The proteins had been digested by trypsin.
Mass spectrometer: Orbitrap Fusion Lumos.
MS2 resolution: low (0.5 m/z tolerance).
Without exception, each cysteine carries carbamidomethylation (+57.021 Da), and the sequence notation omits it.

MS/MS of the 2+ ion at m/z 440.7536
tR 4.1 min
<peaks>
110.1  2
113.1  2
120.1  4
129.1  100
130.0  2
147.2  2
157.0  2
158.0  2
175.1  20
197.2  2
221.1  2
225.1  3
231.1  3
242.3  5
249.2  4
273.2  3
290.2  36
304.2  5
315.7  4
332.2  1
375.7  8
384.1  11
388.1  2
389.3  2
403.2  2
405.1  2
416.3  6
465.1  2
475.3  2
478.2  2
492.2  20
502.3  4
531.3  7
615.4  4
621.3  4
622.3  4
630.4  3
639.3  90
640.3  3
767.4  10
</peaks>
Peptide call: IKFPTM(+15.99)K - likely
Measured neutral mass: 879.493 Da
Peak assignments:
mz,ion
120.1,imm F
129.1,y(1)-H2O
225.1,b(2)-NH3
242.3,b(2)
384.1,y(6)++
389.3,b(3)
492.2,y(4)
621.3,y(5)-H2O
622.3,y(5)-NH3
639.3,y(5)
640.3,y(5) M+1
767.4,y(6)